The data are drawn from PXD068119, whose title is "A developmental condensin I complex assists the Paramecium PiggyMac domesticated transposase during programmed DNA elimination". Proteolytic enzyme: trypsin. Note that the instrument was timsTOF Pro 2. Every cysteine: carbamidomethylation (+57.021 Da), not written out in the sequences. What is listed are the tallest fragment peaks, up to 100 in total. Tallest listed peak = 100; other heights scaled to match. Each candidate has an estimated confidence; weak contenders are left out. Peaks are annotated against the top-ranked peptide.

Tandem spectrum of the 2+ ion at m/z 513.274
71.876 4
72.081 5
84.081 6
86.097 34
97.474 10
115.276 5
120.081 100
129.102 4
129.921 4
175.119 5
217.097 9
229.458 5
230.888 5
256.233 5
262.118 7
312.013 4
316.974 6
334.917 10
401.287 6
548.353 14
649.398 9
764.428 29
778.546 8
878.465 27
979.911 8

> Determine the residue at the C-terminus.
R, that is, arginine.

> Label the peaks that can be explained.
L/I immonium = 86.097 | F immonium = 120.081 | y_1 = 175.119 | b_2 = 262.118 | y_3 = 401.287 | y_4 = 548.353 | y_5 = 649.398 | y_6 = 764.428 | y_7 = 878.465

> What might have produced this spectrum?
FNDTFILR, 0.99

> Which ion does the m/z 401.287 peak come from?
For m/z 401.287, the assignment is y_3: the last 3 residues (ILR), charge 1+.

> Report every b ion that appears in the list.
b2.

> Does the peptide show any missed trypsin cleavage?
No missed sites.

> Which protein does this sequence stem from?
PtDNAH9b protein (PtDNAH9b, A0A383SAY1), residues 110 to 117 (other genes whose proteins hold it: 3).